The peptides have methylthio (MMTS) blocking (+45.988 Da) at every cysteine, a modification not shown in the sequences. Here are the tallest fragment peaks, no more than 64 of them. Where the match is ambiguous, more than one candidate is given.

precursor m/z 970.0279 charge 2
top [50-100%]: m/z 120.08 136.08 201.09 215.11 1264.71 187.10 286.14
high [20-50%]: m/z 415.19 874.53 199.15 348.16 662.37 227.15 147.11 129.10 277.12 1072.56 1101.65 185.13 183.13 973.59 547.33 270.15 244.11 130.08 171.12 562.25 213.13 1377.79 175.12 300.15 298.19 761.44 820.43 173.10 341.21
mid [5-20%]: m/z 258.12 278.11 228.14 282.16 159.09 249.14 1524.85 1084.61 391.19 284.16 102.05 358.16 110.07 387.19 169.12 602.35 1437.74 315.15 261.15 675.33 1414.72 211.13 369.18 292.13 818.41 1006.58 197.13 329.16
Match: DVAEFLYQVLVDSTVLK [99%]
Error: +3.2 ppm; Share of listed intensity explained: 45%; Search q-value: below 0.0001; Residues whose order the peaks leave open: D1-A3, S13-L16
Matched peaks: y1+ = 147.11, y5+ = 547.33, y6+ = 662.37, y7+ = 761.44, y8+ = 874.53, y9+ = 973.59, y10+ = 1101.65, y11+ = 1264.71, y12+ = 1377.79, y13+ = 1524.85, b3+ = 286.14, b4+ = 415.19, b5+ = 562.25, b6+ = 675.33, y10-NH3+ = 1084.61, a2+ = 187.10, a4+ = 387.19, internal-YQ = 292.13, internal-VAE = 300.15, imm. E = 102.05, imm. F = 120.08, imm. Y = 136.08

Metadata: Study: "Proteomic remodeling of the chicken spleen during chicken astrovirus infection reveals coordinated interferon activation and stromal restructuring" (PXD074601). Species: Gallus gallus. The sample: strain: specific-pathogen-free White Leghorn; material: spleen; time: 4 days post-infection. Cleaved with trypsin. Instrument of acquisition: Q Exactive.